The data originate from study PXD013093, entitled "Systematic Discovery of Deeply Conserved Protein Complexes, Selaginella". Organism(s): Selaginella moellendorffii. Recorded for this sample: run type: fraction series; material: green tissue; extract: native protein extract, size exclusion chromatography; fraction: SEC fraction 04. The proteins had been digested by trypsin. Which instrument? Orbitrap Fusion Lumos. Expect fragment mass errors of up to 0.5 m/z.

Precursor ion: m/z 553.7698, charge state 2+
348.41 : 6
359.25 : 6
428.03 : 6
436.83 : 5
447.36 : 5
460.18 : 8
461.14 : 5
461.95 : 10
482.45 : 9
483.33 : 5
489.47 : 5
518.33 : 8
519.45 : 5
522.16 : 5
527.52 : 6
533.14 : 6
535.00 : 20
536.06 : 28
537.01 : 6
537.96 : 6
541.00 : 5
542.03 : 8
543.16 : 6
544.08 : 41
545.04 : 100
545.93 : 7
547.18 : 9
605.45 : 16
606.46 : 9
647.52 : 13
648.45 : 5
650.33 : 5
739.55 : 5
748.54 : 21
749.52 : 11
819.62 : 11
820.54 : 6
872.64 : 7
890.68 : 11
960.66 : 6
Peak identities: 489.47 is y4 | 647.52 is y6 | 748.54 is y7 | 819.62 is y8 | 890.68 is y9 | 359.25 is b4 | 460.18 is b5 | 547.18 is b6 | 960.66 is b10 | 872.64 is y9-18 | 545.04 is parent-18^2 | 648.45 is y6 13C | 749.52 is y7 13C | 820.54 is y8 13C
Suggested sequence: DTAATSANDLK
ID confidence: high
Precursor mass error: -0.1 ppm
Matched intensity: 47%
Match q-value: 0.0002
Stretches of unproven order: D1-T2, N8-L10